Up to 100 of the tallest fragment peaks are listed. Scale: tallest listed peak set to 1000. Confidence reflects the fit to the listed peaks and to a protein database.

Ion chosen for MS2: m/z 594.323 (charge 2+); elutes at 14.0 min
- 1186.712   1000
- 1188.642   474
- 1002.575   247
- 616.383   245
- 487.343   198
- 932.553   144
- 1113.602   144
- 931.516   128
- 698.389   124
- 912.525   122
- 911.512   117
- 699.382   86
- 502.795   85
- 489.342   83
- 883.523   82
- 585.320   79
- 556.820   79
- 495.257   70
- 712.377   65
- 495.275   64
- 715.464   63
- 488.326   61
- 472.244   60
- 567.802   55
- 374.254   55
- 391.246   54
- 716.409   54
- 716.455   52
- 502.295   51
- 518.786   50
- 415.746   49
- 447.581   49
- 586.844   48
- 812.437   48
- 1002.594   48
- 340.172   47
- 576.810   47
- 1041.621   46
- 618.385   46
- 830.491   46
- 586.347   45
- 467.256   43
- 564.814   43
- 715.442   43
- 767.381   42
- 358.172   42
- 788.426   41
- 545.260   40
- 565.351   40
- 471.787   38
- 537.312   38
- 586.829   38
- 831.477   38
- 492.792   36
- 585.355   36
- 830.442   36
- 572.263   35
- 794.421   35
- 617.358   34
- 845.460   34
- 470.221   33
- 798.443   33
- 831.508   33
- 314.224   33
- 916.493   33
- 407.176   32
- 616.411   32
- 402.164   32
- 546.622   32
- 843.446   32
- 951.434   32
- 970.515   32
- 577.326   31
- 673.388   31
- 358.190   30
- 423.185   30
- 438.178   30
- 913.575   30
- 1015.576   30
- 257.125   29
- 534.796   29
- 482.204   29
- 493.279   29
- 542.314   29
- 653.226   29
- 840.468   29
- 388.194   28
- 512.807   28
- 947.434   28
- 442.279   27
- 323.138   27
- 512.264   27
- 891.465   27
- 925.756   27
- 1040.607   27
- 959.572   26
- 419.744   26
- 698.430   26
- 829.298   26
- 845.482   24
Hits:
#1 GQATDVEIARK, high, 99%
Formula: C49H86N16O18
Theoretical neutral mass: 1186.6306 Da
Explained intensity: 21%
Protein's organism: Arabidopsis thaliana
Precursor neutral mass: 1186.631 Da
Termini: one end was not made by the enzyme
Order taken from the database: G1-Q2, A9-K11
Assignments:
1002.575 y9
616.383 y5
487.343 y4
1113.602 y10-NH3
931.516 y8
585.320 p-H2O++
374.254 y3
415.746 y7++
715.442 y6
358.172 b4
572.263 b6
257.125 b3
493.279 y9-NH3++
512.264 b10-H2O++
698.430 y6-NH3

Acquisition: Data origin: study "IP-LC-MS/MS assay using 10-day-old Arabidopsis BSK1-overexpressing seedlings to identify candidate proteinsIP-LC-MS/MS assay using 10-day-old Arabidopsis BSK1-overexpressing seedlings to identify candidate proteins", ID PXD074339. Sample from Arabidopsis thaliana. Conditions of this sample: material: seedlings; time: 10 days; extract: anti-GFP immunoprecipitation. Cleavage enzyme: trypsin. Spectra were acquired by CID fragmentation; the instrument was timsTOF Pro.